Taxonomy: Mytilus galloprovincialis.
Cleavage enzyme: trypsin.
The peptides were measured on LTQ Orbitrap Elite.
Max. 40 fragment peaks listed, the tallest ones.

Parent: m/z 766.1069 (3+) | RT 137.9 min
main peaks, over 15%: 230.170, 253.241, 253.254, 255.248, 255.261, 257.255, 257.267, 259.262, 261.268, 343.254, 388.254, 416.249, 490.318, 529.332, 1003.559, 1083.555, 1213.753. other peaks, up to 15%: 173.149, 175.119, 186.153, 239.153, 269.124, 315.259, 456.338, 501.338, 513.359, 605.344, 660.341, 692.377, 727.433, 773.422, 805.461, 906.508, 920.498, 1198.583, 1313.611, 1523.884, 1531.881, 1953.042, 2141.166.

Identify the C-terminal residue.
Arginine (R).

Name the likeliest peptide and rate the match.
(tmt)-ILGIK(tmt)DDYFIAQGTQR
Probability correct: 0.99
Not ruled out: nothing close

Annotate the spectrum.
175.119 -> y1; 660.341 -> y6; 773.422 -> y7; 920.498 -> y8; 1083.555 -> y9; 1198.583 -> y10; 1313.611 -> y11; 343.254 -> b1; 456.338 -> b2; 513.359 -> b3; 1213.753 -> b7; 1523.884 -> b9; 315.259 -> a1; 230.170 -> whole tag